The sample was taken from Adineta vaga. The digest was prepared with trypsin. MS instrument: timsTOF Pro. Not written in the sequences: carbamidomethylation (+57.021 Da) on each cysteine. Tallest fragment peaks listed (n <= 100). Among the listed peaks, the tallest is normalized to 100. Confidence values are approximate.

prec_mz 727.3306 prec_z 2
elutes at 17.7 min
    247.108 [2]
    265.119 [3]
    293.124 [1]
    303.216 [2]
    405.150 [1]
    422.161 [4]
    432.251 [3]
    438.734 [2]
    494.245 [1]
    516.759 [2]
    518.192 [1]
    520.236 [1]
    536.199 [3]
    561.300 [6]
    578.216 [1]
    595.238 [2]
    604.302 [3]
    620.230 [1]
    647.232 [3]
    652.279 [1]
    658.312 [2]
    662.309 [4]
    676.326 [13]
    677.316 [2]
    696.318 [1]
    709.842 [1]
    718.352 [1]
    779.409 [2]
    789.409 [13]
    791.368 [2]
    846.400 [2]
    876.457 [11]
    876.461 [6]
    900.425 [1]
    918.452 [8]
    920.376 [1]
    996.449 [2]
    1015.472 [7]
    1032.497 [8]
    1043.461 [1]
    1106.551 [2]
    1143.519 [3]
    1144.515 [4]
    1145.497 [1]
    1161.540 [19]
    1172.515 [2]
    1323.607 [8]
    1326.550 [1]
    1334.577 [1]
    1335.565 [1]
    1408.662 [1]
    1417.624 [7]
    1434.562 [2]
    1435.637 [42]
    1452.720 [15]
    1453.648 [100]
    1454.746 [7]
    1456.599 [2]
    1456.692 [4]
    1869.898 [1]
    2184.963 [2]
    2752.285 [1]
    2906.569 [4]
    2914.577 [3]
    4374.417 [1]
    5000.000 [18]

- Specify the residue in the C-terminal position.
  Lysine (K).

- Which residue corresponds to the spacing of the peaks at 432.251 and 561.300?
  For a gap of 129.049, the match is glutamate (E), with residue mass 129.043.

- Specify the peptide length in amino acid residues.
  The peptide is 11 residues long.

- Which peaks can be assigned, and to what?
  a2 = 265.12, y2 = 303.22, b3 = 422.16, y3 = 432.25, y8++ = 516.76, b4-H2O = 518.19, b4 = 536.20, y4 = 561.30, b5-H2O = 647.23, y5-H2O = 658.31, y5 = 676.33, y6 = 789.41, y7 = 918.45, y8-NH3 = 1015.47, y8 = 1032.50, y9-H2O = 1143.52, y9-NH3 = 1144.52, y9 = 1161.54, precursor = 1453.65

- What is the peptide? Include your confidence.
  EYENELDEERK [99%]
Looks chimeric with: MDTTEPPYSEKR/2 at m/z 727.34, with b5 = 578.22, y6 = 779.41, y7 = 876.46, y9 = 1106.55